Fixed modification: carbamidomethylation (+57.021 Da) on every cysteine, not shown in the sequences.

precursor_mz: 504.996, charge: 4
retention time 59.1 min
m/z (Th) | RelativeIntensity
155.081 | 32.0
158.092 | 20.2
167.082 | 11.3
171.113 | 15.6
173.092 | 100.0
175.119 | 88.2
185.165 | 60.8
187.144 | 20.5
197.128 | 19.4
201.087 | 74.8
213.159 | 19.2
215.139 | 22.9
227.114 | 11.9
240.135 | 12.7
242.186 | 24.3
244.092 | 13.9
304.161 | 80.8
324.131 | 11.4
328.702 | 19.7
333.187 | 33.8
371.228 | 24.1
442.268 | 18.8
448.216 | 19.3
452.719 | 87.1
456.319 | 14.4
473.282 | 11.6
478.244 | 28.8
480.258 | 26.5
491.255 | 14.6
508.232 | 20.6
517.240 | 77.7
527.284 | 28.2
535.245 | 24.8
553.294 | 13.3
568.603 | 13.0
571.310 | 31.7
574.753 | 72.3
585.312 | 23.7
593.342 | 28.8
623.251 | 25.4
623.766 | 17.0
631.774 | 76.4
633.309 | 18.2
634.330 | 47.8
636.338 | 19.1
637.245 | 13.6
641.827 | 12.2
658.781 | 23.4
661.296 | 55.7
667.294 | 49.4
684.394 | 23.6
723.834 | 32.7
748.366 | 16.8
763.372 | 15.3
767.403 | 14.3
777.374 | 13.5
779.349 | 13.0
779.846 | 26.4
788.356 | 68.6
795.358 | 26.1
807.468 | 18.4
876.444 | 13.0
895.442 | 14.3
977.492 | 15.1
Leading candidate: AELKEIANDESRPMEER (prob. 0.99)
Modifications: none; Calculated monoisotopic mass: 2015.9582 Da; Bonds covered: 12 of 16; Taxon: Ruegeria pomeroyi; Precursor neutral mass: 2015.955 Da; Order not shown by the fragments: A1-E2, S11-R12, P13-E15
Identified fragments: y1 at 175.119, y2 at 304.161, y5 at 661.296, y7^2 at 452.719, y8^2 at 517.240, y9^2 at 574.753, y10^2 at 631.774, y11^2 at 667.294, y12^2 at 723.834, y13^2 at 788.356, y14^3 at 568.603, b2 at 201.087, b4 at 442.268, b5 at 571.310, b6 at 684.394, y1-NH3 at 158.092, y8-H2O^2 at 508.232, y11-NH3^2 at 658.781, y13-H2O^2 at 779.349, y13-NH3^2 at 779.846, b5-H2O at 553.294, a2 at 173.092, internal-LK at 242.186, internal-ELK at 371.228
Apparently also in the isolation window: LVDAHTVELSDGTR (3+), giving b2 at 213.159, y3 at 333.187, y4 at 448.216, y5 at 535.245, y7 at 777.374, y8 at 876.444, y9 at 977.492

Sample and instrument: Organisms in this study: Alteromonas macleodii and Ruegeria pomeroyi DSS-3. Experimental condition: strain: DSS-3; material: cells; medium: acetate. The proteins were cleaved with trypsin. Tandem mass spectra were obtained on Orbitrap Fusion.